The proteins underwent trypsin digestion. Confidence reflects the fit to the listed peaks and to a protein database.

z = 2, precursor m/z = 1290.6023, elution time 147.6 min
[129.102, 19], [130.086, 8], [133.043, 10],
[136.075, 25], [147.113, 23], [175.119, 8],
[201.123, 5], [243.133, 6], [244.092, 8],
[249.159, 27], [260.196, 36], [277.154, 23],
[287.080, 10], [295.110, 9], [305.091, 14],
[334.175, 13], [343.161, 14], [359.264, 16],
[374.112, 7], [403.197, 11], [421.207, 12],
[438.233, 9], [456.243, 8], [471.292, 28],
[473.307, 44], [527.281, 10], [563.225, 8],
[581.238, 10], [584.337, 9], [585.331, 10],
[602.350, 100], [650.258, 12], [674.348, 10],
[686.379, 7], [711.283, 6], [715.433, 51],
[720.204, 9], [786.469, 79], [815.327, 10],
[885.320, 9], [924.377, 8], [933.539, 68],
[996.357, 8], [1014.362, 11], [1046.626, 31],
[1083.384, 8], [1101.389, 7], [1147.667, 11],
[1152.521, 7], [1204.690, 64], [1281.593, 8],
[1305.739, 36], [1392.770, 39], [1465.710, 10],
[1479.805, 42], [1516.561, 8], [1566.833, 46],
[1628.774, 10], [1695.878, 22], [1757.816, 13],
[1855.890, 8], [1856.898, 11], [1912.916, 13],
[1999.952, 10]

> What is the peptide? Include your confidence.
YLGSC(+57.02)SGC(+57.02)ESSSTGTLFAIENVLK, high

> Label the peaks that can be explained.
129.102  y1-H2O
130.086  y1-NH3
133.043  imm(C(cam))
136.075  imm(Y)
147.113  y1
243.133  internal-IE
244.092  internal-EN
249.159  a2
260.196  y2
277.154  b2
287.080  internal-GSC(+57.02)-H2O
305.091  internal-GSC(+57.02)
334.175  b3
343.161  internal-ENV
359.264  y3
403.197  b4-H2O
421.207  b4
456.243  internal-IENV
473.307  y4
563.225  b5-H2O
581.238  b5
584.337  y5-H2O
602.350  y5
650.258  b6-H2O
715.433  y6
786.469  y7
885.320  b8
933.539  y8
996.357  b9-H2O
1014.362  b9
1046.626  y9
1083.384  b10-H2O
1101.389  b10
1147.667  y10
1152.521  y22²⁺
1204.690  y11
1281.593  prec-H2O²⁺
1305.739  y12
1392.770  y13
1479.805  y14
1516.561  b15-H2O
1566.833  y15
1695.878  y16
1855.890  y17
1856.898  y17 13C
1912.916  y18
1999.952  y19

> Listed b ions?
b2, b3, b4, b5, b8, b9 and b10.

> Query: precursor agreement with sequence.
The calculated m/z comes out at 1290.6015, for an error of +0.7 ppm.

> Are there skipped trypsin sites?
There are none.